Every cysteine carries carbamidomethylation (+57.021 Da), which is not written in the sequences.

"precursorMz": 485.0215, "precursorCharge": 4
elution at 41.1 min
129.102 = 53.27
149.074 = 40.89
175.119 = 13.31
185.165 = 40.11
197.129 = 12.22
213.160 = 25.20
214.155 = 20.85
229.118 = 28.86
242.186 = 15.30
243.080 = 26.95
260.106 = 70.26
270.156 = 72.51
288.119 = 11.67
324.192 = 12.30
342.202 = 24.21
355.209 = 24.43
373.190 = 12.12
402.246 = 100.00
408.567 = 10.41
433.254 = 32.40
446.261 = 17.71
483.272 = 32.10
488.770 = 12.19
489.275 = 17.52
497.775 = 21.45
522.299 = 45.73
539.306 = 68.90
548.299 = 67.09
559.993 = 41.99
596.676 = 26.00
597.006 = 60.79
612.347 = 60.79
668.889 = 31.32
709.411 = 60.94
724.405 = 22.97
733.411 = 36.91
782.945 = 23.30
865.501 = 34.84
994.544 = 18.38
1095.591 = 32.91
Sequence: MQIVELKTEGVGLHGVAR
P(correct): 0.99
Molecular formula: C84H145N25O25S
Calculated monoisotopic mass: 1936.0564 Da
Mass error: +0.2 ppm
Matched intensity: 82%
Bonds covered: 12 of 17
Source protein: Uncharacterized protein YegR (yegR, P76406)
Residues: 81-98
Residues whose order the peaks leave open: M1-Q2, G10-V11, G12-L13, G15-A17
Peak identities:
ion	m/z
y_1 +R	175.119
y_4 +GVA	402.246
y_5 +H	539.306
y_5^2	270.156
y_7 +GL	709.411
y_7^2	355.209
y_9 +GV	865.501
y_9^2	433.254
y_10 +E	994.544
y_10^2	497.775
y_11 +T	1095.591
y_11^2	548.299
y_12^2 +K	612.347
y_12^3	408.567
y_13^2 +L	668.889
y_13^3	446.261
y_14^2 +E	733.411
y_14^3	489.275
y_15^2 +V	782.945
y_15^3	522.299
y_16^3 +I	559.993
b_2 +MQ	260.106
b_3 +I	373.190
y_10-18^2	488.770
y_14-18^2	724.405
b_2-17	243.080
internal IV-28	185.165
internal IV	213.160
internal VE	229.118
internal LK	242.186
internal TEG	288.119
internal IVE-18	324.192
internal IVE	342.202

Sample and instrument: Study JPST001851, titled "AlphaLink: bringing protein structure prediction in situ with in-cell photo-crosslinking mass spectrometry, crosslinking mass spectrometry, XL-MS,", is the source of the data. The analysed material came from Escherichia coli. Escherichia coli K12 cells were grown with the photo-reactive amino acid photo-leucine and UV crosslinked in vivo; the membrane fraction was digested and crosslinked peptides enriched by strong cation exchange and size-exclusion chromatography. The crosslinks serve as distance restraints for AlphaLink, a modified AlphaFold2 that integrates experimental contacts into structure prediction. Recorded for this sample: run type: fraction series; strain: K12; material: cells; treatment: photo-leucine labelling and in-cell UV crosslinking; dose: 0.75 mM photo-leucine; time: 22 h growth; medium: M9 minimal medium with 0.2% glucose; extract: membrane fraction, crosslinked peptides enriched by SCX and SEC; fraction: SCX20_SEC10. The digestion used trypsin. Spectra were acquired on Orbitrap Fusion Lumos.